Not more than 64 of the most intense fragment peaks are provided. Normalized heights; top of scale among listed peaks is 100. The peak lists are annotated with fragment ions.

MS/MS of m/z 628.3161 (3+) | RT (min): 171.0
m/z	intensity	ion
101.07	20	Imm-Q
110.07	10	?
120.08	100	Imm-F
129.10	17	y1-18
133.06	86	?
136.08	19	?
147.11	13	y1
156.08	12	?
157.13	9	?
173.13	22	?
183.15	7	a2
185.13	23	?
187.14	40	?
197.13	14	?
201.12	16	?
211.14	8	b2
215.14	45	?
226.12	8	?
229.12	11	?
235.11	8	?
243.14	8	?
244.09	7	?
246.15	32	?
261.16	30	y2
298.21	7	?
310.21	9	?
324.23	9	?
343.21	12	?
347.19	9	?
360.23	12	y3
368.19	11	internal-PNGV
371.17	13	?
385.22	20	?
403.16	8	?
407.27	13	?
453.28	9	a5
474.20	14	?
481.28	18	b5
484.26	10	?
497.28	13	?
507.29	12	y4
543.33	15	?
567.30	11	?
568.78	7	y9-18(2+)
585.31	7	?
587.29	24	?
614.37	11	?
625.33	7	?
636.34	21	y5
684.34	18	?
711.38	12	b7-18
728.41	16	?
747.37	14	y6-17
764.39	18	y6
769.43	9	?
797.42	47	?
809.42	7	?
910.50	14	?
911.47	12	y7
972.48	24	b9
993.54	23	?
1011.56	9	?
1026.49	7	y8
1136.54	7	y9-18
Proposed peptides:
1) LPNGVFTQDFQEFVNK (firm)
Formula: C87H127N21O26
Monoisotopic mass: 1881.9261 Da
Mass error: +0.2 ppm
Cleavages seen: 10 of 15
Observed mass: 1881.926 Da

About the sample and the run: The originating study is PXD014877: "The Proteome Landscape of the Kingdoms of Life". A survey of the proteomes of about 100 taxonomically diverse organisms from all kingdoms of life (bacteria, archaea, protists, fungi, plants, animals), measured with one standardized workflow using a microstructured chromatography column. Eukaryotic digests were split into 8 high-pH reversed-phase fractions, while prokaryotes were measured as single runs. The data are used to compare proteome composition across species and to train peptide property prediction. Sample details: organism: Gallus gallus; fraction: high-pH fraction 7. The digest was prepared with trypsin. These are HCD spectra acquired on Q Exactive.